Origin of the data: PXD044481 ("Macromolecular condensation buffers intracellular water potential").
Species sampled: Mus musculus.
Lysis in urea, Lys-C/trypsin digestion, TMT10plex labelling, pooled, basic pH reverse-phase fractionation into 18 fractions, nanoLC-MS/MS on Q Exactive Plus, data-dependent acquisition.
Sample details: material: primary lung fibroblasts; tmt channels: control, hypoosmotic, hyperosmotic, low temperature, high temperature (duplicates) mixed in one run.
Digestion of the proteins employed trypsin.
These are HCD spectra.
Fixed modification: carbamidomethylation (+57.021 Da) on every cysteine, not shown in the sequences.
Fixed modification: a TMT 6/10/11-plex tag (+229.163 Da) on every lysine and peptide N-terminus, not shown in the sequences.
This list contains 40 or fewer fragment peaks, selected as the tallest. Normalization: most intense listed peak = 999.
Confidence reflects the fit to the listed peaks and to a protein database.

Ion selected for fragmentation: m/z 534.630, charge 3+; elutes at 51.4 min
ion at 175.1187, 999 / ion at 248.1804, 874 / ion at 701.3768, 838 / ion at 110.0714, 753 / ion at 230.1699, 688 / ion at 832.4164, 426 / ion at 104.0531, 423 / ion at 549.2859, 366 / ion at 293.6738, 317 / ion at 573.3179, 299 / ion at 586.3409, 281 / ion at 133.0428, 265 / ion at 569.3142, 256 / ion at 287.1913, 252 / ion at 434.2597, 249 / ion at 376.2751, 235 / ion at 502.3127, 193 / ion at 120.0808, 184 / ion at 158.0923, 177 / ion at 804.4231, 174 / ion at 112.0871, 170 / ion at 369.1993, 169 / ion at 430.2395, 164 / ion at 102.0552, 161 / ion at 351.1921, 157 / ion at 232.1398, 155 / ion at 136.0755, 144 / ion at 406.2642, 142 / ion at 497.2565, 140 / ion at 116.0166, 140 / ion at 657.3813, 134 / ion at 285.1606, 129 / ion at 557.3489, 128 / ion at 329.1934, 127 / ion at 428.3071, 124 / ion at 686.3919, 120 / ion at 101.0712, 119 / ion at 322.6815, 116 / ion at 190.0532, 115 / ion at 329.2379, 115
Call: GASQAGMLAPGTRR 0.99
PTMs: only the fixed ones
Chemical formula: C63[13C]4H117N22[15N]O20S
Intensity explained: 53%
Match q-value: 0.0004
Species: Mus musculus
Fragment matches: y1 +R 175.1187, y5 586.3409, y5++ 293.6738, y6 +A 657.3813, y6++ 329.1934, b1 +G 287.1913, b4 +ASQ 573.3179, b6 +AG 701.3768, b7 +M 832.4164, y1-NH3 158.0923, y5-NH3 569.3142, y5-NH3++ 285.1606, a7 804.4231, Imm-Q 101.0712, Imm-M 104.0531, Imm-R-NH3 112.0871, whole tag 230.1699